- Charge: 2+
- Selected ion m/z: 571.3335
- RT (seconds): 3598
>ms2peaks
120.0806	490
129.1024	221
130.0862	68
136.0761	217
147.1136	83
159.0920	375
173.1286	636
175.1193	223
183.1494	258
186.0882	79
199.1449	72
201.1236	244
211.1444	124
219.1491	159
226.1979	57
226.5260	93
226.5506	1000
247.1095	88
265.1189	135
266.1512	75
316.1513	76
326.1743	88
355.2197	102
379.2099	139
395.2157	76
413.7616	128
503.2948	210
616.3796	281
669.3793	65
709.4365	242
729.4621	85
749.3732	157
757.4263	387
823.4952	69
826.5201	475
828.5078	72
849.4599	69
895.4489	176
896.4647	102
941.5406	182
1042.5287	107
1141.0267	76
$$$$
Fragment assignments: {"175.1193": "y1 +R", "503.2948": "y4 +TVQ", "616.3796": "y5 +L", "729.4621": "y6 +L", "826.5201": "y7 +P", "413.7616": "y7^2+", "941.5406": "y8 +D", "201.1236": "b2 +SL", "316.1513": "b3 +D", "173.1286": "a2", "326.1743": "internal LDP"}
Proposed peptides:
1. SLDPLLTVQR 99%
Molecular formula: C50H88N14O16 | Bonds covered: 6 of 9 | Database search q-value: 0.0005 | Protein match: HECT-type E3 ubiquitin transferase (FOMPIDRAFT_1045646, S8EIH5) | Measured neutral mass: 1140.652 Da

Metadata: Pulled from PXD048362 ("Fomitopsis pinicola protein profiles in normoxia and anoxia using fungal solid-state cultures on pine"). Sample: Fomitopsis pinicola. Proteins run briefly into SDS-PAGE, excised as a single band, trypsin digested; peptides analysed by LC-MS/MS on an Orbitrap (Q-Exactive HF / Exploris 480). Proteins were cut into peptides with trypsin. Instrument: Orbitrap Exploris 480.